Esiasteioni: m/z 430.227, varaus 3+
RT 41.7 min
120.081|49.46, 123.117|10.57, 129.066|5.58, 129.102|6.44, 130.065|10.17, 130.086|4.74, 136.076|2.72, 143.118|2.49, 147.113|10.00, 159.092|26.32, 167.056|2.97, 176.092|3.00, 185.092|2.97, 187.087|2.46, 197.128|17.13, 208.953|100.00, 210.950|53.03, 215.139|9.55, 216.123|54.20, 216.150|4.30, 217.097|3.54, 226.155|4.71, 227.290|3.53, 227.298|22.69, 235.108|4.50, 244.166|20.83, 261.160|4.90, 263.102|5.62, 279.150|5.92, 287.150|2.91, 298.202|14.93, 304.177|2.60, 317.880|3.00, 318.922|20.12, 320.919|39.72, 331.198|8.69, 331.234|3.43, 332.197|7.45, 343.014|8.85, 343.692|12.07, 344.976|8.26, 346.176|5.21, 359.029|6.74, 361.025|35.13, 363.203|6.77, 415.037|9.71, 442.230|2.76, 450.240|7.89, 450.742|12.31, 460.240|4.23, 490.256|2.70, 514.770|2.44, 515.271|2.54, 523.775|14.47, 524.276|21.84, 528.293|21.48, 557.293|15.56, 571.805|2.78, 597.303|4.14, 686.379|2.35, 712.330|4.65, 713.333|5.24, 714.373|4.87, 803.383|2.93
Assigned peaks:
120.08	imm F
129.10	y1-H2O
130.09	y1-NH3
147.11	y1
159.09	imm W
215.14	a2
226.16	y2-H2O
244.17	y2
279.15	y5^2+
331.20	y3
442.23	y4-H2O
450.24	y7^2+
460.24	y4
490.26	int. FRW
514.77	y8-H2O^2+
515.27	y8-H2O^2+ 13C
523.78	y8^2+
528.29	b4-H2O
557.29	y5
571.81	y9-NH3^2+
714.37	b5-H2O
Best match: EIFRWPESPK [firm]
Elemental formula: C61H89N15O16
Monoisotopic mass: 1287.6612 Da
Intensity explained: 29%
Observed mass: 1287.659 Da
Residues whose order the peaks leave open: E1-I2, R4-W5

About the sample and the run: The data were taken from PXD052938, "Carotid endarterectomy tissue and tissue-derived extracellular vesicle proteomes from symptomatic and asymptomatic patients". Organism: Homo sapiens. Digestion was done with trypsin. For these measurements the instrument was Orbitrap Exploris 480 and fragmentation was done by HCD.